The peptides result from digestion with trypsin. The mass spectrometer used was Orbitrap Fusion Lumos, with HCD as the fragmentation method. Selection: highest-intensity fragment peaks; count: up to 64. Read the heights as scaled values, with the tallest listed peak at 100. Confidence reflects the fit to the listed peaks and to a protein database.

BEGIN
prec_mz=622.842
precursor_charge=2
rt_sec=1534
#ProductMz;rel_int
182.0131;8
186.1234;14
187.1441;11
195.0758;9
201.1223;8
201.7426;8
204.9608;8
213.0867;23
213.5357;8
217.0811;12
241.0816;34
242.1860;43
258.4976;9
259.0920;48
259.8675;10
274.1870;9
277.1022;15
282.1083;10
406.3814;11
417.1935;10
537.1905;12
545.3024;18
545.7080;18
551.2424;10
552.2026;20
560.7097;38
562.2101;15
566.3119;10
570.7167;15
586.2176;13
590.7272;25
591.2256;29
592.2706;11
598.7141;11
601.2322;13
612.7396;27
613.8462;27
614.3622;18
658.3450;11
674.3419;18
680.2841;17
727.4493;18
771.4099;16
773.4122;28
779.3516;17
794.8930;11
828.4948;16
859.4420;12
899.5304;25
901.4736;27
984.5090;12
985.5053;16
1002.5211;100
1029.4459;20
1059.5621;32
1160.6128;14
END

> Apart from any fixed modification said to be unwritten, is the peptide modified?
Yes. What should be reported: carbamidomethylation on C3.

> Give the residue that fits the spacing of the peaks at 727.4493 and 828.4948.
The peaks are 101.0455 apart, matching threonine (T) with residue mass 101.0477.

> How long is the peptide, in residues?
Number of residues: 12.

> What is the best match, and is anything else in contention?
GKC[+57.0215]ATLATPAVR - 99%

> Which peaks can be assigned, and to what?
186.1234 is b2; 274.1870 is y2; 417.1935 is b4; 614.3622 is y6; 727.4493 is y7; 828.4948 is y8; 899.5304 is y9; 1059.5621 is y10

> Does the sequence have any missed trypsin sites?
1, after K2.

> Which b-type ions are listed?
b2 and b4.